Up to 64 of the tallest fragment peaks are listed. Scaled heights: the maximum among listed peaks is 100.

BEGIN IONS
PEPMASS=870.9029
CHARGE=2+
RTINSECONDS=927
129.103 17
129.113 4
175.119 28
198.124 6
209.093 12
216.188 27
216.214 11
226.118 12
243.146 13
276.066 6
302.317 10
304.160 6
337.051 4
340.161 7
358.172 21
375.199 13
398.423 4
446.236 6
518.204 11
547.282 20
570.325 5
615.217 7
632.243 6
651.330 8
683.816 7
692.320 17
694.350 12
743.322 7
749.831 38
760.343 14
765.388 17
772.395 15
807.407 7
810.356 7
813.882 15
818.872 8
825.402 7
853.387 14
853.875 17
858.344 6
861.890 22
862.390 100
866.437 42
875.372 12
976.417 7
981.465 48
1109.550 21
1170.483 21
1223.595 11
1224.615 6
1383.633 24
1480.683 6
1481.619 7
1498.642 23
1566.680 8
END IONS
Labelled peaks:
175.119 y1 +R
304.160 y2 +E
375.199 y3 +A
446.236 y4 +A
547.282 y5 +T
694.350 y6 +F
765.388 y7 +A
866.437 y8 +T
981.465 y9 +D
1109.550 y10 +K
1223.595 y11 +N
1383.633 y12 +C[Carbamidomethyl]
692.320 y12^2+
1498.642 y13 +D
749.831 y13^2+
813.882 y14^2+ +K
243.146 b2 +NK
358.172 b3 +D
518.204 b4 +C[Carbamidomethyl]
632.243 b5 +N
760.343 b6 +K
875.372 b7 +D
976.417 b8 +T
683.816 b12^2+
1566.680 b14 +AE
1481.619 y13-NH3
226.118 b2-NH3
340.161 b3-H2O
615.217 b5-NH3
743.322 b6-NH3
858.344 b7-NH3
861.890 parent-H2O^2+
862.390 parent-NH3^2+
276.066 int(DC[Carbamidomethyl])
129.113 immonium R
Possible sequences:
  NKDC[Carbamidomethyl]NKDTAFTAAER 0.99
Chemical formula: C70H113N23O27S
Theoretical neutral mass: 1739.7897 Da
Intensity explained: 75%
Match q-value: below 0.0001
Residues whose order the peaks leave open: none

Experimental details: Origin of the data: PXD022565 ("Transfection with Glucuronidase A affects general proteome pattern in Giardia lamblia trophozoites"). Sampled organism(s): Giardia duodenalis assemblage B. Digestion of the proteins employed trypsin. Acquisition details: instrument Q Exactive HF, fragmentation HCD.